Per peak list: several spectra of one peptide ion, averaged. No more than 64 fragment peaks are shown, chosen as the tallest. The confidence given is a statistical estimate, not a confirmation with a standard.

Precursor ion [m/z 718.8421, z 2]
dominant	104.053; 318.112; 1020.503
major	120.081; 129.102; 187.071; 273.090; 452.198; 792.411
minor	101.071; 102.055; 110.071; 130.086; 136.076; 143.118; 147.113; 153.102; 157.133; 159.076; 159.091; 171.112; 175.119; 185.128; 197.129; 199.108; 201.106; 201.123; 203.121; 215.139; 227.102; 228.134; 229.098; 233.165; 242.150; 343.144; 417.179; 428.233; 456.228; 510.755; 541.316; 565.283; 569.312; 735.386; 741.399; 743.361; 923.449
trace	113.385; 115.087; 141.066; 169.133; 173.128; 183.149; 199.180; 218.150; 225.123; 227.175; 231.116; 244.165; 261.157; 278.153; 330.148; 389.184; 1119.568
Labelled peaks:
immonium M: 104.05
y1-H2O: 129.10
y1-NH3: 130.09
GL-CO internal: 143.12
y1: 147.11
a2: 159.08
VP-CO internal: 169.13
GL internal: 171.11
b2: 187.07
VP internal: 197.13
LL-CO internal: 199.18
PM-CO internal: 201.11
MV-CO internal: 203.12
LL internal: 227.18
GGL internal: 228.13
PM internal: 229.10
MV internal: 231.12
y2: 278.15
b3: 318.11
PMGG internal: 343.14
a4: 389.18
b4: 417.18
y3: 452.20
PMGGL internal: 456.23
y9++: 510.76
y4: 565.28
PMGGLL internal: 569.31
y6: 735.39
y7: 792.41
y8: 923.45
y9: 1020.50
y10: 1119.57
Top hit: DAMVPMGGLLC[Propionamide]MK, probability 0.99
Mods: propionamide on C11 | Chemical formula: C60H105N15O17S4 | Cleavages seen: 10 of 12 | Protein's organism: Escherichia coli

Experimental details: Organism(s): Escherichia coli. Ion dissociation was performed by HCD.